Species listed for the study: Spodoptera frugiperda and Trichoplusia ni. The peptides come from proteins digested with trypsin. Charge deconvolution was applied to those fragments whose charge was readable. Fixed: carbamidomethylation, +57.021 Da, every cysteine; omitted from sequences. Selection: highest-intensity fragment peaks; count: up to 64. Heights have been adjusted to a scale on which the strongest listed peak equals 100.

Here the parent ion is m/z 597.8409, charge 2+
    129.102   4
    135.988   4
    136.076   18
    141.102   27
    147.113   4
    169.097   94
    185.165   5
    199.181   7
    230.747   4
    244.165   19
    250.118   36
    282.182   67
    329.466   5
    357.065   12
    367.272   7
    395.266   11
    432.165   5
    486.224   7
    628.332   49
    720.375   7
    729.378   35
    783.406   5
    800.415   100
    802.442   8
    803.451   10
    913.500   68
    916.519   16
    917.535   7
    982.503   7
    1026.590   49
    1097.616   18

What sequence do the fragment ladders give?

With m/z 597.8409 and charge 2+, the precursor has a neutral mass of 1193.667 Da.

y series, C-terminal end first, starting from the mass of water plus a proton (19.018):
y1 147.113: +128.095 = K
y2 244.165: +97.052 = P
y ion 628.332: +384.167 = a gap, not read here
y ion 729.378: +101.046 = T
y ion 800.415: +71.037 = A
y ion 913.500: +113.085 = L/I
y ion 1026.590: +113.090 = L/I
y ion 1097.616: +71.026 = A
How far from the last y ion to MH+? 97.06 = P

b ions in order from the N-terminus, measured from a proton (1.007):
b2 169.097: +168.090 = possibly A + P (order not shown)
b3 282.182: +113.085 = L/I
b4 395.266: +113.084 = L/I

Putting the steps together: PALLAT[gap 384.167]PK. This is not a full sequence. Any L could be I.

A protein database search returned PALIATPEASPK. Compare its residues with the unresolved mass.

- PEAS: calculated 384.164, observed 384.167
Calculated mass 1193.666 Da; observed 1193.667 Da.

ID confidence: very strong, 99%
Marked peaks: 129.102 [y1-H2O], 141.102 [a2], 147.113 [y1], 169.097 [b2], 244.165 [y2], 282.182 [b3], 367.272 [a4], 395.266 [b4], 628.332 [y6], 729.378 [y7], 800.415 [y8], 913.500 [y9], 1026.590 [y10], 1097.616 [y11]